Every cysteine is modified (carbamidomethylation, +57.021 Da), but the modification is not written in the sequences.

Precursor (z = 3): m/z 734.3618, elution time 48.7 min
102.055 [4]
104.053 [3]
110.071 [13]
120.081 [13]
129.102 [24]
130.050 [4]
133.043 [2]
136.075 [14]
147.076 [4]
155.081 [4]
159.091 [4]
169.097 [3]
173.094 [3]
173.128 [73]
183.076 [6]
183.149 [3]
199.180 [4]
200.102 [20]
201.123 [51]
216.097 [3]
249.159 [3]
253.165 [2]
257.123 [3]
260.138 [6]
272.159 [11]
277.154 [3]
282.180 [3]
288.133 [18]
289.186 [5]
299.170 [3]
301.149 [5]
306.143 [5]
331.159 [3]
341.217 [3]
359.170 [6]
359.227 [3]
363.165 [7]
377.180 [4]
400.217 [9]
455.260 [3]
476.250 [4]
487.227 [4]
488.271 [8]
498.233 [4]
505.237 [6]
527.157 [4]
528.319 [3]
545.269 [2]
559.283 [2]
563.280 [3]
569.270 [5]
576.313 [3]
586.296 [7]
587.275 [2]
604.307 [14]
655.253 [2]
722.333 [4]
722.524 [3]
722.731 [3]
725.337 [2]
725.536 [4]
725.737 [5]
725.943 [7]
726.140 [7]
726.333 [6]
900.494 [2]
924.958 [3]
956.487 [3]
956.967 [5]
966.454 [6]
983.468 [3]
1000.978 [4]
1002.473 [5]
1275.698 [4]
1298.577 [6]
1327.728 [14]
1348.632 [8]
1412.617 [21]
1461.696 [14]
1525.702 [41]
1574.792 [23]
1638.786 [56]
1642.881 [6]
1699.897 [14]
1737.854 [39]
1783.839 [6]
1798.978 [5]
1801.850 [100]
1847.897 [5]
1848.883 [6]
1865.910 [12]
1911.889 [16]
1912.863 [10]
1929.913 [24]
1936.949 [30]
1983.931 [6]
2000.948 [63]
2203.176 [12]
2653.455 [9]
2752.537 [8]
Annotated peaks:
527.157  y5+
655.253  y6+ +K
1298.577  y12+
1412.617  y13+ +N
1525.702  y14+ +I
1638.786  y15+ +L
1801.850  y16+ +Y
1929.913  y17+ +Q
2000.948  y18+ +A
1000.978  y18++
201.123  b2+ +SL
272.159  b3+ +A
400.217  b4+ +Q
563.280  b5+ +Y
1461.696  y14-CH4SO+
1574.792  y15-CH4SO+
1737.854  y16-CH4SO+
1783.839  y16-H2O+
1865.910  y17-CH4SO+
1911.889  y17-H2O+
1936.949  y18-CH4SO+
1983.931  y18-NH3+
545.269  b5-H2O+
173.128  a2+
200.102  internal AQ
249.159  internal YL-CO
277.154  internal YL
299.170  internal INA
341.217  internal LIN
363.165  internal AQY
476.250  internal LAQY
102.055  E immonium
104.053  M immonium
133.043  C(cam) immonium
136.075  Y immonium
Match: SLAQYLINARLSSEKGM[Oxidation]GCS
Reliability: highly likely, 90%
Alternative assignments: none close
Mods: oxidation on M17; Molecular formula: C91H153N27O32S2; Theoretical neutral mass: 2200.0616 Da; Precursor mass error: +0.9 ppm; Explained intensity: 64%; From protein: Poly(rC)-binding protein 1 (PCBP1, Q15365); Residues: 337-356; Taxon: Homo sapiens; Observed mass: 2200.064 Da; Residues the ladder does not order: S1-L2, A9-E14, G16-S20

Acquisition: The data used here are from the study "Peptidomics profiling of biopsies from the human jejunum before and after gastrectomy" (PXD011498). The sample was prepared from Homo sapiens. The peptides went into the measurement without being digested by a protease. Mass spectrometer used: Q Exactive.